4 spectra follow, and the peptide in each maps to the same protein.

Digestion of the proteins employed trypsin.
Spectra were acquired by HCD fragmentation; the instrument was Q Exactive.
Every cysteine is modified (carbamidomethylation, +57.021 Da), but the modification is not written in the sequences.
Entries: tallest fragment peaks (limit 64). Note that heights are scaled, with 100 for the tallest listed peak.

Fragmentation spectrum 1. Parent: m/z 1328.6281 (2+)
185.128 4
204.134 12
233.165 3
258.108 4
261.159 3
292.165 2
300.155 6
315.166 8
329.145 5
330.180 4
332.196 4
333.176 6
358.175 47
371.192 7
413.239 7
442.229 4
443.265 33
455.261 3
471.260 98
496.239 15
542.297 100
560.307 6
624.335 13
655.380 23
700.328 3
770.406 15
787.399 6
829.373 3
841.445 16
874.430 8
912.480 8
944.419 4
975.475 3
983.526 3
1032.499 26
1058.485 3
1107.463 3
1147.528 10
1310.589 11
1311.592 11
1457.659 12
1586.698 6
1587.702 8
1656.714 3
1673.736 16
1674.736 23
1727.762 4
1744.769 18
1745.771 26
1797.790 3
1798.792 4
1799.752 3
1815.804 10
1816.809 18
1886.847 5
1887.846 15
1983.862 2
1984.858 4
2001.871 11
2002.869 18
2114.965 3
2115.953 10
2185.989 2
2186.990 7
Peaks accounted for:
204.13	y2 +GK
333.18	y3 +E
496.24	y4 +Y
624.34	y5 +K
787.40	y6 +Y
874.43	y7 +S
975.48	y8 +T
1032.50	y9 +G
1147.53	y10 +D
1310.59	y11 +Y
1457.66	y12 +F
1586.70	y13 +E
1673.74	y14 +S
1744.77	y15 +A
1815.80	y16 +A
1886.85	y17 +A
2001.87	y18 +D
2114.97	y19 +L
2185.99	y20 +A
358.18	b3 +[-17.0265]-QVF
471.26	b4 +L
542.30	b5 +A
655.38	b6 +L
770.41	b7 +D
841.45	b8 +A
912.48	b9 +A
983.53	b10 +A
315.17	y3-H2O
1656.71	y14-NH3
1797.79	y16-H2O
1798.79	y16-NH3
1983.86	y18-H2O
1984.86	y18-NH3
330.18	a3
443.27	a4
185.13	int LA
233.17	int FL-CO
258.11	int DAA
261.16	int FL
292.17	int YK
300.16	int ALD
329.15	int DAAA
332.20	int FLA
371.19	int ALDA
413.24	int LALD
1311.59	y11 13C
1587.70	y13 13C
1674.74	y14 13C
1745.77	y15 13C
1816.81	y16 13C
2002.87	y18 13C
Proposed peptides:
1. [-17.0265]-QVFLALDAAASEFYDGTSYKYEGK - confident, 99%

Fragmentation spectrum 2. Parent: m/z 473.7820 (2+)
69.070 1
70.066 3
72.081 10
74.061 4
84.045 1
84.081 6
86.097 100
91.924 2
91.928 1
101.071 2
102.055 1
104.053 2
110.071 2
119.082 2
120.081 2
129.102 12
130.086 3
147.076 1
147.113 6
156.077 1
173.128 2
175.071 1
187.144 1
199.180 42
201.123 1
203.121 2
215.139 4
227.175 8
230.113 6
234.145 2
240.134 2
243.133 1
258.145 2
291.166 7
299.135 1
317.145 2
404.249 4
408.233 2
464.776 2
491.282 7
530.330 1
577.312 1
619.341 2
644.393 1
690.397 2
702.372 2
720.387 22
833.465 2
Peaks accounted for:
147.11	y1 +K
234.15	y2 +S
291.17	y3 +G
404.25	y4 +L
491.28	y5 +S
619.34	y6 +Q
720.39	y7 +T
833.47	y8 +I
227.18	b2 +LI
129.10	y1-H2O
130.09	y1-NH3
702.37	y7-H2O
408.23	y8-H2O^2
199.18	a2
464.78	prec-H2O^2
173.13	int SL-CO
187.14	int IT-CO
201.12	int SL
215.14	int IT
230.11	int TQ
240.13	int SLG-H2O
258.15	int SLG
299.14	int TQS-H2O
317.15	int TQS
74.06	imm T
84.05	imm Q-NH3
84.08	imm K-NH3
86.10	imm L/I
101.07	imm Q
Proposed peptides:
1. LITQSLGSK - confident, 99%

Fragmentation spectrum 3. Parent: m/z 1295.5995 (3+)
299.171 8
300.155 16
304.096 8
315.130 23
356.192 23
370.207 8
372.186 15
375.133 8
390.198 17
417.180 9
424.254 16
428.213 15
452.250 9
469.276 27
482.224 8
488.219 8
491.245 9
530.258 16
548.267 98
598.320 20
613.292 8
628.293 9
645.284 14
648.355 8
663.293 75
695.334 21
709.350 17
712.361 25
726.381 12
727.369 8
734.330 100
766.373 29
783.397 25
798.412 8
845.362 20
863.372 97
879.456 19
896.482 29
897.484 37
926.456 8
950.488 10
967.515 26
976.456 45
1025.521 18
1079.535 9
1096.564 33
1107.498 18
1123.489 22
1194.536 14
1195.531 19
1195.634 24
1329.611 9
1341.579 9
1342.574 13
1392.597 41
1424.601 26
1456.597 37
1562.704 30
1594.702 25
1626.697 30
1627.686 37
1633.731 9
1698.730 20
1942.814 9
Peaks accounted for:
390.20	y3 +ENK
491.25	y4 +T
548.27	y5 +G
663.29	y6 +D
734.33	y7 +A
863.37	y8 +E
976.46	y9 +I
1123.49	y10 +M[+15.9949]
1194.54	y11 +A
1456.60	y13 +DM[+15.9949]
1626.70	y15 +GI
356.19	b4
469.28	b5 +I
712.36	b7 +NE
783.40	b8 +A
896.48	b9 +L
967.52	b10 +A
1096.56	b11 +E
1195.63	b12 +V
372.19	y3-H2O
530.26	y5-H2O
645.28	y6-H2O
845.36	y8-H2O
1392.60	y13-CH4SO
1562.70	y15-CH4SO
1633.73	y16-CH4SO
452.25	b5-NH3
695.33	b7-NH3
766.37	b8-NH3
879.46	b9-NH3
950.49	b10-NH3
1079.54	b11-NH3
299.17	int ANI
300.16	int AEV
304.10	int GMD
315.13	int NEA
370.21	int QAGI
375.13	int GMDA
417.18	int IGMD
428.21	int INEA
1195.53	y11 13C
Proposed peptides:
1. AVANINEALAEVVIGMDAYDQAGIDM[+15.9949]AM[+15.9949]IEADGTENK - confident, 99%

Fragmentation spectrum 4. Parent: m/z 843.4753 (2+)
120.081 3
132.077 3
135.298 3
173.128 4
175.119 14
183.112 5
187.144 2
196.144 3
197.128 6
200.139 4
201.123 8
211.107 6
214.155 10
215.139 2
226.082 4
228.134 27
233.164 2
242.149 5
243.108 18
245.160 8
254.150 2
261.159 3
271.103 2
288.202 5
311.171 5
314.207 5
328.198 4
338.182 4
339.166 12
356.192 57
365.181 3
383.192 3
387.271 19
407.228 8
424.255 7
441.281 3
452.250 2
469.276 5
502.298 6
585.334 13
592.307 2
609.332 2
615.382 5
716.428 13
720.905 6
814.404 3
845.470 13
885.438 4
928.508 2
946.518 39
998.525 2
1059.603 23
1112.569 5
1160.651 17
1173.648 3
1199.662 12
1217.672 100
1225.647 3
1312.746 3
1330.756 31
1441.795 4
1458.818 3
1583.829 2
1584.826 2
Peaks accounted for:
175.12	y1 +R
288.20	y2 +I
387.27	y3 +V
502.30	y4 +D
615.38	y5 +L
716.43	y6 +T
845.47	y7 +E
946.52	y8 +T
1059.60	y9 +L
1160.65	y10 +T
1217.67	y11 +G
1330.76	y12 +I
1458.82	y13 +Q
228.13	b2 +LN
356.19	b3 +Q
469.28	b4 +I
928.51	y8-H2O
1199.66	y11-H2O
1312.75	y12-H2O
1441.80	y13-NH3
720.91	y13-H2O^2
211.11	b2-NH3
338.18	b3-H2O
339.17	b3-NH3
452.25	b4-NH3
200.14	a2
328.20	a3
441.28	a4
187.14	int TL-CO
197.13	int TL-H2O
214.16	int QI-CO
215.14	int TL
242.15	int QI
243.11	int NQ
Proposed peptides:
1. LNQIGTLTETLDVIR - confident, 99%
Probably co-isolated: TVLFINLANDPAIER (2+, m/z 843.46): b2 201.12, b3 314.21, y5 585.33, y7 814.40, y8 885.44, y9 998.53, y10 1112.57, y11 1225.65

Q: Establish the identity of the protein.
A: Enolase (eno, B5Y9E0, Coprothermobacter proteolyticus).

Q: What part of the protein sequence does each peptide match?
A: AVANINEALAEVVIGMDAYDQAGIDMAMIEADGTENK (71-107), QVFLALDAAASEFYDGTSYKYEGK (240-263), LITQSLGSK (300-308), LNQIGTLTETLDVIR (340-354).

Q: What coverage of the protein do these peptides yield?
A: They cover 85 of 432 residues (20%).